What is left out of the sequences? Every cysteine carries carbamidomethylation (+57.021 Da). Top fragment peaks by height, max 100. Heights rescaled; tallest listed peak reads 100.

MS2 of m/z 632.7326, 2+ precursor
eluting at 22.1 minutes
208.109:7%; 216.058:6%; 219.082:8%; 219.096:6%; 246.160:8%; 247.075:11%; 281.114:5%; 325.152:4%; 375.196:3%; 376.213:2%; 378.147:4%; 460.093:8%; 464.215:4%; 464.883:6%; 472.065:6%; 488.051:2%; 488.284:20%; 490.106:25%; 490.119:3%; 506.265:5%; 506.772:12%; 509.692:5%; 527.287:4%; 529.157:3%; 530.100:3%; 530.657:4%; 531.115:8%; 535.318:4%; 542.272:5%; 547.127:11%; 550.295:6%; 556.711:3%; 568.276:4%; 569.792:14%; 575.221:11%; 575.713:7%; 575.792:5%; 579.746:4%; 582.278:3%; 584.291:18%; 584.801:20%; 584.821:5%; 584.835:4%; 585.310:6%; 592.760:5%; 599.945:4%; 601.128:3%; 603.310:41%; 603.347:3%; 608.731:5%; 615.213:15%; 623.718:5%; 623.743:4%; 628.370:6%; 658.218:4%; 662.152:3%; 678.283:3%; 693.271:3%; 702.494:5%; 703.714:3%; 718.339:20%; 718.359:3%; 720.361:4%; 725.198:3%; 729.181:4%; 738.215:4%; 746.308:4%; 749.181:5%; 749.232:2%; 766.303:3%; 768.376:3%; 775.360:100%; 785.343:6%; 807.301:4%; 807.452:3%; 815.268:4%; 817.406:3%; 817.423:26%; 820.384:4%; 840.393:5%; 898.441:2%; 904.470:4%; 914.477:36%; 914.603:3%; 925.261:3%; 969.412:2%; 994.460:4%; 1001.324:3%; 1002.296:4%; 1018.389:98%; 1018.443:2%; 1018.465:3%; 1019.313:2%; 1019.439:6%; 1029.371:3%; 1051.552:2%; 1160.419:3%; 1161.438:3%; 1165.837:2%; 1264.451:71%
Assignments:
219.08,a2
246.16,y2
247.08,b2
375.20,y3
488.28,y4
490.11,b3
531.12,internal Y(ph)GDD
547.13,b4
575.22,y9(2+)
603.31,y5
662.15,b5
718.34,y6
775.36,y7
1018.39,y8
1019.31,b8
1264.45,precursor
Leading candidate: DMY(ph)GDDLEAR
Assignment confidence: 99%
Monoisotopic mass: 1263.4479 Da
Mass error: +2.2 ppm
Share of listed intensity explained: 49%
Cleavages seen: 8 of 9
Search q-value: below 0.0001

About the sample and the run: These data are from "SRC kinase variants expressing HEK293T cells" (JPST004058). Sample species: Homo sapiens. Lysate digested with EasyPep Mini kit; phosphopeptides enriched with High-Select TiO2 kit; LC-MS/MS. Conditions of this sample: strain: HEK293T; material: cell lysate; extract: TiO2 phosphopeptide enrichment. Enzyme: trypsin.